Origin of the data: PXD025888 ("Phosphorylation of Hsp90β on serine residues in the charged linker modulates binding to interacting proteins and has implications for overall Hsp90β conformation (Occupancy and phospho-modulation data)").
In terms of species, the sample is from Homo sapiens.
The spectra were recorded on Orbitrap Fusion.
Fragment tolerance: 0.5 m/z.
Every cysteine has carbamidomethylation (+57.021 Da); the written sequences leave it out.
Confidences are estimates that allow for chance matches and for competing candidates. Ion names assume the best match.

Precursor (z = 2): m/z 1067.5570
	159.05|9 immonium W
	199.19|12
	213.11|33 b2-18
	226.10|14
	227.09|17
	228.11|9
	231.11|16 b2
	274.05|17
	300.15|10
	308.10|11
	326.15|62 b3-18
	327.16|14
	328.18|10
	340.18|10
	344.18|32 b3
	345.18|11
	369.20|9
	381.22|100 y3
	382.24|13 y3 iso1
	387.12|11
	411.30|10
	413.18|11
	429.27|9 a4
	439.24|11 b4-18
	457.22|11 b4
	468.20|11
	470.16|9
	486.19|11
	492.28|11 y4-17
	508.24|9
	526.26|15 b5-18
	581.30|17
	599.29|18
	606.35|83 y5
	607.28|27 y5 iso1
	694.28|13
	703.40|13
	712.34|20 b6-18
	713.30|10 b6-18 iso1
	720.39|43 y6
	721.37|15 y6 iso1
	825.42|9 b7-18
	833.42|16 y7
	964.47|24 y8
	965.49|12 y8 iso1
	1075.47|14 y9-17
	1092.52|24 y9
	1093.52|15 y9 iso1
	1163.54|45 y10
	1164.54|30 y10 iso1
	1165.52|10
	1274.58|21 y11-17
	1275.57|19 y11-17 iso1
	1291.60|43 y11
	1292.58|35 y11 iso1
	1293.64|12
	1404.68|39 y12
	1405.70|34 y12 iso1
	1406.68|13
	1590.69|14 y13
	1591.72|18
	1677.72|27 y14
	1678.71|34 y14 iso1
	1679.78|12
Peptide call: ETLISWLQAQMLNPQPEK(+8.01)
ID confidence: secure
Could also be: none
Modified residues: a heavy SILAC label on K18 | Elemental formula: C89[13C]6H152N22[15N]2O29S | Calculated monoisotopic mass: 2133.1020 Da | Explained intensity: 74% | Cleavages seen: 13 of 17 | Order taken from the database: E1-T2, P14-Q15, P16-K18